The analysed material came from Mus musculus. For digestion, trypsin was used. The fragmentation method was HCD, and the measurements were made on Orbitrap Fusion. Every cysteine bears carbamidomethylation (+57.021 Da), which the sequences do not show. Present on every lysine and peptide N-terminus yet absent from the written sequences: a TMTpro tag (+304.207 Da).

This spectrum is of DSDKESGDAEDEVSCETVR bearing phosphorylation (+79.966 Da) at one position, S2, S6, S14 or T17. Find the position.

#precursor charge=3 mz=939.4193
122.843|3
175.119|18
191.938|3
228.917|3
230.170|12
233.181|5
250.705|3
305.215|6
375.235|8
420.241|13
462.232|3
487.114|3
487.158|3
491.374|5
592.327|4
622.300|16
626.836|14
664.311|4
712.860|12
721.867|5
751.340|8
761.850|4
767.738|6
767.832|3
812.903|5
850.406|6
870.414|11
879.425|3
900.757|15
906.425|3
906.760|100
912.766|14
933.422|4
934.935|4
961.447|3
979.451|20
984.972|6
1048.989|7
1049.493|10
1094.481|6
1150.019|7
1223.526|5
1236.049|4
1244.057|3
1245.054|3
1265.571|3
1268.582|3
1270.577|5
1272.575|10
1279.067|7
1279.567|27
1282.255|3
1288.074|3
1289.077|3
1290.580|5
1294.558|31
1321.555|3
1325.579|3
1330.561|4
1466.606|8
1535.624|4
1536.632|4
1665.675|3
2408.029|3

It is S6, and not S2, that fits b(5)++ at 592.327 and b(3)+ at 622.300. S6 fits y(6)+ at 751.340, y(8)+ at 979.451 and y(11)+ at 1294.558; the alternative, S14, fails to. What is seen for y(6)+ at 751.340, y(8)+ at 979.451 and y(11)+ at 1294.558 fits S6 and does not fit T17. The answer is S6, corresponding to DSDKES(ph)GDAEDEVSCETVR.

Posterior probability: 99%
Fragment assignments: y(1)+ 175.119; whole tag 305.215; y(3)+ 375.235; b(1)+ 420.241; b(5)++ 592.327; b(3)+ 622.300; b(6)-H3PO4++ 626.836; y(5)+ 664.311; b(8)-H3PO4++ 712.860; y(6)+ 751.340; b(8)++ 761.850; b(10)-H3PO4++ 812.903; y(7)+ 850.406; b(11)-H3PO4++ 870.414; p-H3PO4+++ 906.760; p-H2O+++ 933.422; b(12)-H3PO4++ 934.935; y(8)-H2O+ 961.447; y(8)+ 979.451; y(16)-H3PO4++ 1048.989; y(16)-H3PO4++ isotope 1049.493; y(9)+ 1094.481; y(18)-H3PO4++ 1150.019; y(10)+ 1223.526; b(18)-H3PO4++ 1272.575; y(11)+ 1294.558; y(13)+ 1466.606; y(14)-H3PO4+ 1535.624; y(14)-H3PO4+ isotope 1536.632